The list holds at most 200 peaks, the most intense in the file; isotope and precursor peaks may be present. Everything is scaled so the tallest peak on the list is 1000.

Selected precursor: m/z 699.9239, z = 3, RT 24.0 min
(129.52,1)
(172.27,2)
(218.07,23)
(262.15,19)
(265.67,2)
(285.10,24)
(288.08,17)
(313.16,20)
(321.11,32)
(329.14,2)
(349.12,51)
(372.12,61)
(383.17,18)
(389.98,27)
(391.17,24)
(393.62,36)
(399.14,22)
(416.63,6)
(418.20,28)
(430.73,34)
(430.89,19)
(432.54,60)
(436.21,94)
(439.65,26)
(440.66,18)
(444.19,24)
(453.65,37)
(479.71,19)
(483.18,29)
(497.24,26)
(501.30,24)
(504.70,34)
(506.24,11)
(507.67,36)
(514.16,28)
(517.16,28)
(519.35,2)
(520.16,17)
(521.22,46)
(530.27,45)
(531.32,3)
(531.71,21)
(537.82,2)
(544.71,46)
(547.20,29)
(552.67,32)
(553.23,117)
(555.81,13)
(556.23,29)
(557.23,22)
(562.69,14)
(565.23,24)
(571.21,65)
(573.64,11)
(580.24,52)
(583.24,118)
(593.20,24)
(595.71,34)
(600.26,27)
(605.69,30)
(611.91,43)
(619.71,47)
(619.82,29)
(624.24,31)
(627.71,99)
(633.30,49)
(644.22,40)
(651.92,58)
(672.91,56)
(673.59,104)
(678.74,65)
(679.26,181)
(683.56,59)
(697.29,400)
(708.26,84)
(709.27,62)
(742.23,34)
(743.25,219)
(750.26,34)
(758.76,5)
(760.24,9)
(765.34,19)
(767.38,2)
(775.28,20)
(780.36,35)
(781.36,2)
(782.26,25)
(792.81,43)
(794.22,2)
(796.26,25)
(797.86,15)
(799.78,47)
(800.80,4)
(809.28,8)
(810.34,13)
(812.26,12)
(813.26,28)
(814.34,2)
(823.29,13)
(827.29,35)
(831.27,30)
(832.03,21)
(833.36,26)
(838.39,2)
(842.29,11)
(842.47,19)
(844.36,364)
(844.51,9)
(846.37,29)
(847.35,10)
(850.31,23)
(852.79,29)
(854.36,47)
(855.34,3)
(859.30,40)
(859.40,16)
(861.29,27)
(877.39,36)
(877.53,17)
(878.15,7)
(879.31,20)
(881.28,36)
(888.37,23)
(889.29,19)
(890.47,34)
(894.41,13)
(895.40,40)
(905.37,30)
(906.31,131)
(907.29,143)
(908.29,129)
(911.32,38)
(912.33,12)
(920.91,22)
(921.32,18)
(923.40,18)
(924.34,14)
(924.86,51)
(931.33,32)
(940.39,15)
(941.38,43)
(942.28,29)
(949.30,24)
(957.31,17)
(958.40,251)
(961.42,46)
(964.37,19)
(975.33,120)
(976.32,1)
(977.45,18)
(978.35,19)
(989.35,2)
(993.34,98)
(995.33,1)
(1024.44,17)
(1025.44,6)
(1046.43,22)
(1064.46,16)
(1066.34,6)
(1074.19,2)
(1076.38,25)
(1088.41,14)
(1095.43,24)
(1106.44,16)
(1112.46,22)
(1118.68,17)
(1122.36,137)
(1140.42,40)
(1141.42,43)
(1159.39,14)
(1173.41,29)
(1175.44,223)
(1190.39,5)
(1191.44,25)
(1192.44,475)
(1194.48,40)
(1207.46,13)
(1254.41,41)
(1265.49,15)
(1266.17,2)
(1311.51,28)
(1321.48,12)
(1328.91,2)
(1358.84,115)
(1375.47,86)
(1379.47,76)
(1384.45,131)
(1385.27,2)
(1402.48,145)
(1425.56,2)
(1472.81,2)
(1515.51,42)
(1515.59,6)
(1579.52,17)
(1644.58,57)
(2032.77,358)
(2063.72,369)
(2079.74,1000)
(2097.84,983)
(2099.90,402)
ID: no reliable match
Measured neutral mass: 2096.750 Da

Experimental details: organism=Homo sapiens. Experimental condition: material: esophageal biopsy. The peptides come from proteins digested with trypsin. The instrument used was timsTOF Pro 2.